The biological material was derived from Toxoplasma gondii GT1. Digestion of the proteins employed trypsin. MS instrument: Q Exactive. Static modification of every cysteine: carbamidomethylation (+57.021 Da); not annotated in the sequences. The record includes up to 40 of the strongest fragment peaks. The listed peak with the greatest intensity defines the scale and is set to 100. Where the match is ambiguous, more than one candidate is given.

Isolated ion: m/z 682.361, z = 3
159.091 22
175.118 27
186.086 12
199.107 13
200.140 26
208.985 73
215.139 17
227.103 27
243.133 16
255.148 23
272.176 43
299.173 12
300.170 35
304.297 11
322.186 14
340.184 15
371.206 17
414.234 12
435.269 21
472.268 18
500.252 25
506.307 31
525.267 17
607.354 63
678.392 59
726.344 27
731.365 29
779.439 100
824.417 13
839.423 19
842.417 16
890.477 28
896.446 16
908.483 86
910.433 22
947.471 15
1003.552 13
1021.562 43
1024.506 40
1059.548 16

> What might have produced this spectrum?
WLAEPELGQLETATALFR
Confidence: high

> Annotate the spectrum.
y_7 at 779.439 | y_8 at 908.483 | y_5 at 607.354 | y_6 at 678.392 | y_9 at 1021.562 | a_2 at 272.176 | b_9 at 1024.506 | b_2 at 300.170 | y_4 at 506.307 | y_8-H2O at 890.477 | b_6 at 726.344 | y_1 at 175.118 | internal-EP at 227.103 | b_4 at 500.252 | imm W at 159.091 | y_3 at 435.269 | b_7 at 839.423 | b_3 at 371.206 | internal-EL-CO at 215.139 | internal-PELGQ at 525.267 | b_8 at 896.446 | internal-EL at 243.133 | internal-PEL at 340.184 | y_2 at 322.186 | internal-EP-CO at 199.107 | y_9-H2O at 1003.552 | internal-LGQ at 299.173 | internal-GQ at 186.086